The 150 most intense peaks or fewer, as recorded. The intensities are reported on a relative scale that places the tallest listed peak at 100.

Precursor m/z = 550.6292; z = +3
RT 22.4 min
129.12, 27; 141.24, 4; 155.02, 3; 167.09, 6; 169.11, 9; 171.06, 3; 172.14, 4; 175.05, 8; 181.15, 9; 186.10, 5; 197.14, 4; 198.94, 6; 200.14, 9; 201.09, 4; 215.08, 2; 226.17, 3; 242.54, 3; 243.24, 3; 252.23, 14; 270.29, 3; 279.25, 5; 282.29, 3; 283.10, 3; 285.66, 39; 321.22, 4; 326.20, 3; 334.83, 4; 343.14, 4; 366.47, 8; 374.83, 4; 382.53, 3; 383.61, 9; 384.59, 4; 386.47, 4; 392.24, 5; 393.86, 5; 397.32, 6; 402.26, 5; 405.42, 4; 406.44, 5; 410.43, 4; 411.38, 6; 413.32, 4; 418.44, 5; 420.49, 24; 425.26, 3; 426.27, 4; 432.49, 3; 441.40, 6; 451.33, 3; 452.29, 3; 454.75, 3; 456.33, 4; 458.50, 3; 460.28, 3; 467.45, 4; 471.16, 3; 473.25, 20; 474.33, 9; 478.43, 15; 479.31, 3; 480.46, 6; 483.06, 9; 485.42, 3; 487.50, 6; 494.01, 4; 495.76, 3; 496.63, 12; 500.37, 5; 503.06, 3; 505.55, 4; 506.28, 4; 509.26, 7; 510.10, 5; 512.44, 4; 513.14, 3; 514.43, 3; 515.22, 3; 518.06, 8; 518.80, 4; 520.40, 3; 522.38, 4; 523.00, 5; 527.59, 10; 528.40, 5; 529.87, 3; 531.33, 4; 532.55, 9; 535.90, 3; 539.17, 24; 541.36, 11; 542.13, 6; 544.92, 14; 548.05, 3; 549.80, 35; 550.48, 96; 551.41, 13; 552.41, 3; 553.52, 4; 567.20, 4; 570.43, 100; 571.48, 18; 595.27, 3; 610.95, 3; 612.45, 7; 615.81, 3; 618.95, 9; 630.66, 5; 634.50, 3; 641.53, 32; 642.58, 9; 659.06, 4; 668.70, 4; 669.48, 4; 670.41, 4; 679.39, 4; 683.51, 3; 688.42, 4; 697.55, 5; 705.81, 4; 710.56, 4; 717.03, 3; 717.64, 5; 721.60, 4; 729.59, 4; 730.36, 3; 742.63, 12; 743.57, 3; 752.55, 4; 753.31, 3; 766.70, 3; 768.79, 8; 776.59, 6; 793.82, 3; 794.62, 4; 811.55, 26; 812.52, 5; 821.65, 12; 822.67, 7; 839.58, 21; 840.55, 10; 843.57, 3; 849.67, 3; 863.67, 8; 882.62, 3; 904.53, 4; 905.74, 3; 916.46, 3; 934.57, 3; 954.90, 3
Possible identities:
1. KAPAGSQGNPTAPALNR [99%]
Mods: none; Elemental formula: C69H116N24O23; Calculated mass: 1648.8645 Da; Mass error: +0.8 ppm; Cleavages seen: 10 of 16; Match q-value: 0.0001; From protein: Uncharacterized protein (TK0001_5422, A0A2N9AXG8); Observed mass: 1648.866 Da; Order not fixed by the main ion series: K1-A2, P3-G5, Q7-G8, A14-N16
Peak identities: [(175.05, "y1"), (200.14, "b2"), (285.66, "y5++"), (420.49, "y8++"), (425.26, "b5"), (473.25, "y4"), (474.33, "y4 M+1"), (512.44, "b6"), (544.92, "parent-H2O+++"), (570.43, "y5"), (571.48, "y5 M+1"), (641.53, "y6"), (642.58, "y6 M+1"), (697.55, "b8"), (742.63, "y7"), (743.57, "y7 M+1"), (811.55, "b9"), (812.52, "b9 M+1"), (839.58, "y8"), (840.55, "y8 M+1")]

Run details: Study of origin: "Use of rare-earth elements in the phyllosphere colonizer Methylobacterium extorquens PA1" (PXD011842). Species of origin: Methylorubrum extorquens PA1. Experimental condition: strain: PA1; material: bacterial cells. Digested with trypsin. Instrument = Orbitrap Fusion; fragmentation = HCD. Low-resolution MS/MS; allow 0.5 m/z on fragment masses.